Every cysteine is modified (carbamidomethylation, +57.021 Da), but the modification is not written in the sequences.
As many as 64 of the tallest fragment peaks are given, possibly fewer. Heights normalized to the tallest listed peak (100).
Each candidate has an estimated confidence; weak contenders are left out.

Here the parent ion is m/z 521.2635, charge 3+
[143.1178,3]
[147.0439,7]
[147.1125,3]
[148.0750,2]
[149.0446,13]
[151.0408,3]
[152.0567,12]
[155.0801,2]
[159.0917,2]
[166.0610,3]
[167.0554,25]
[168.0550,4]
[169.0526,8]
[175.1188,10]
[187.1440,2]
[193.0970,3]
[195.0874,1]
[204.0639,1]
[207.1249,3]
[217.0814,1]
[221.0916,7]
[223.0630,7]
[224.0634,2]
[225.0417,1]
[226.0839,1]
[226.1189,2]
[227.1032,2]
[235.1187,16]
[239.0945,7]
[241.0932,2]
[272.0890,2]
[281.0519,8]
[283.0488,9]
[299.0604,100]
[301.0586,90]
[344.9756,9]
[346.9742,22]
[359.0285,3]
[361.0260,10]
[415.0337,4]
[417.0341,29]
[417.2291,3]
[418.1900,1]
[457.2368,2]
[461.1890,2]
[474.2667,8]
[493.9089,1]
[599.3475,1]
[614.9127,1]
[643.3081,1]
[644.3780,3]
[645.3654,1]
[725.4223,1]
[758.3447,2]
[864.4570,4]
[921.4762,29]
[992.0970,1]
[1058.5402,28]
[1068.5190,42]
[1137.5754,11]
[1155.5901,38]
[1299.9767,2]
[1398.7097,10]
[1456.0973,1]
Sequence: YGSVPHGGYGLGLER (firm)
Chemical formula: C70H104N20O21; Calculated monoisotopic mass: 1560.7685 Da; Precursor mass error: +0.1 ppm; Intensity explained: 24%; Cleavages seen: 9 of 14; From protein: Asparagine--tRNA ligase, cytoplasmic (nars-1, Q19722); Position in protein: 505-519; Neutral mass: 1560.769 Da; Order not fixed by the main ion series: S3-V4, G8-Y9, G10-L11, G12-E14
Fragment assignments:
y1: 175.1188
y4: 474.2667
y6: 644.3780
y8: 864.4570
y9: 921.4762
y10: 1058.5402
y11: 1155.5901
y14: 1398.7097
b2: 221.0916
y4-NH3: 457.2368
y11-H2O: 1137.5754
a2: 193.0970

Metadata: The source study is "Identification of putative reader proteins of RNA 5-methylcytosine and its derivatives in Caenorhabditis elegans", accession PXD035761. This sample is of Caenorhabditis elegans origin. The sample: material: whole worm lysate, RNA bait pulldown; time: gravid adult; medium: NGM plates with E. coli HB101. Protein digestion was performed with trypsin. Note that the instrument was Q Exactive. These are deconvoluted peaks, so an ion of higher charge, the precursor included, can appear at its 1+ m/z.